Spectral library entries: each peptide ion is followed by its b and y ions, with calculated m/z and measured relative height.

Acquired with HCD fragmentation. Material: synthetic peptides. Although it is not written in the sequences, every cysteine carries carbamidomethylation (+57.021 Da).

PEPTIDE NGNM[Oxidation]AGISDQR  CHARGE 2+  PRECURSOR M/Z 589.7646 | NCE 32
172.0717 130 b2
175.1190 90 y1
286.1146 150 b3
303.1775 719 y2
418.2045 100 y3
433.1500 120 b4
447.2109 50 y8(2+)
505.2365 659 y4
618.3206 200 y5
675.3420 999 y6
746.3792 709 y7
893.4146 180 y8
1007.4575 30 y9

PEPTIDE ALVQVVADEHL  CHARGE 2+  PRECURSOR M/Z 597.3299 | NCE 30
132.1019 410 y1
185.1284 989 b2
269.1608 340 y2
284.1969 330 b3
342.1716 80 y6(2+)
398.2034 170 y3
412.2554 210 b4
455.7351 80 y8(2+)
505.2693 70 y9(2+)
511.3239 170 b5
513.2303 230 y4
584.2675 559 y5
683.3359 999 y6
782.4043 989 y7
910.4629 529 y8
1009.5313 340 y9

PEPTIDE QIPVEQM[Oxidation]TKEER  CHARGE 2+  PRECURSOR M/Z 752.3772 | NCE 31
175.1190 60 y1
242.1499 150 b2
304.1616 120 y2
433.2041 40 y3
469.2240 10 y7(2+)
533.7453 60 y8(2+)
561.2991 20 y4
583.2795 40 y9(2+)
600.8001 80 b10(2+)
631.8059 999 y10(2+)
662.3468 40 y5
688.3480 30 y11(2+)
809.3822 30 y6
937.4407 80 y7
1066.4834 100 y8
1165.5518 20 y9
1200.5929 50 b10
1262.6045 410 y10

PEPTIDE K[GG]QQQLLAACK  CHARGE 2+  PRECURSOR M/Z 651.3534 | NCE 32
147.1128 619 y1
307.1435 999 y2
371.2037 350 b2
378.1806 619 y3
449.2177 899 y4
562.3018 639 y5
675.3858 460 y6
740.4050 200 b5
803.4444 519 y7
924.5261 270 b7
931.5030 899 y8
995.5632 340 b8
1059.5615 430 y9

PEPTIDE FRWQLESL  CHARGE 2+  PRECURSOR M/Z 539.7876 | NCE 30
132.1019 480 y1
219.1339 959 y2
304.1768 100 b2
309.6610 70 b4(2+)
366.2030 50 b5(2+)
430.7243 50 b6(2+)
474.2403 60 b7(2+)
490.2561 40 b3
618.3147 470 b4
731.3987 500 b5
860.4413 999 b6
947.4734 300 b7

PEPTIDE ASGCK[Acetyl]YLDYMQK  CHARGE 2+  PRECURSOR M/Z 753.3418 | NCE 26
147.1128 170 y1
159.0764 60 b2
275.1714 200 y2
376.1285 90 b4
406.2119 250 y3
546.2341 120 b5
565.7812 100 y8(2+)
569.2752 370 y4
645.7965 300 y9(2+)
674.3073 290 y10(2+)
684.3021 529 y5
709.2974 110 b6
717.8232 150 y11(2+)
797.3862 569 y6
822.3815 70 b7
937.4084 90 b8
960.4495 999 y7
1100.4717 70 b9
1130.5551 480 y8
1231.5122 40 b10
1290.5857 40 y9
1347.6072 130 y10
1359.5708 40 b11

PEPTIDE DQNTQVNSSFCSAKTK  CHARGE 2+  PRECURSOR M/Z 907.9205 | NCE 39
147.1128 90 y1
244.0928 999 b2
248.1605 290 y2
358.1357 240 b3
376.2554 270 y3
447.2926 150 y4
459.1834 290 b4
534.3246 260 y5
694.3552 180 y6
841.4236 120 y7
928.4557 110 y8
1015.4877 230 y9
1129.5306 260 y10
1228.5990 130 y11

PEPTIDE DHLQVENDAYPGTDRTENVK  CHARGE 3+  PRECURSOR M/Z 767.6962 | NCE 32
147.1128 140 y1
246.1812 50 y2
253.0931 999 b2
360.2242 60 y3
366.1772 470 b3
373.7114 40 y6(2+)
418.6985 20 b7(2+)
476.2120 130 b8(2+)
494.2358 280 b4
510.2594 10 y9(2+)
511.7305 20 b9(2+)
558.7858 659 y10(2+)
590.3144 20 y5
593.3042 190 b5
640.3175 120 y11(2+)
675.8361 100 y12(2+)
722.3468 130 b6
733.3495 30 y13(2+)
746.4155 60 y6
790.3710 70 y14(2+)
836.3897 50 b7
854.8923 160 y15(2+)
856.3871 20 b15(2+)
861.4424 20 y7
904.4265 210 y16(2+)
951.4166 230 b8
962.4902 30 y8
968.4557 150 y17(2+)
1019.5116 110 y9
1022.4537 320 b9
1024.9978 230 y18(2+)
1028.4537 50 b18(2+)
1077.9879 20 b19(2+)
1116.5643 989 y10
1185.5171 90 b10
1279.6277 90 y11
1350.6648 50 y12
1465.6918 20 y13
1579.7347 20 y14
1708.7773 20 y15

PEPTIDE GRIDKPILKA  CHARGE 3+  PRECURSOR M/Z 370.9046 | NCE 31
214.1299 380 b2
218.1499 410 y2
271.1891 240 y5(2+)
327.2139 90 b3
331.2340 270 y3
334.1979 190 b6(2+)
390.7400 90 b7(2+)
442.2408 999 b4
444.3181 140 y4
447.2820 30 b8(2+)
511.3295 10 b9(2+)
541.3708 130 y5
570.3358 559 b5
667.3886 10 b6
780.4727 50 b7
893.5567 20 b8

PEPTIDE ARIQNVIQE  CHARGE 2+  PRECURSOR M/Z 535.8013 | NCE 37
148.0604 210 y1
276.1190 150 y2
292.1692 130 b5(2+)
341.2296 60 b3
341.7034 80 b6(2+)
469.2881 150 b4
583.3311 999 b5
682.3995 929 b6
795.4835 430 b7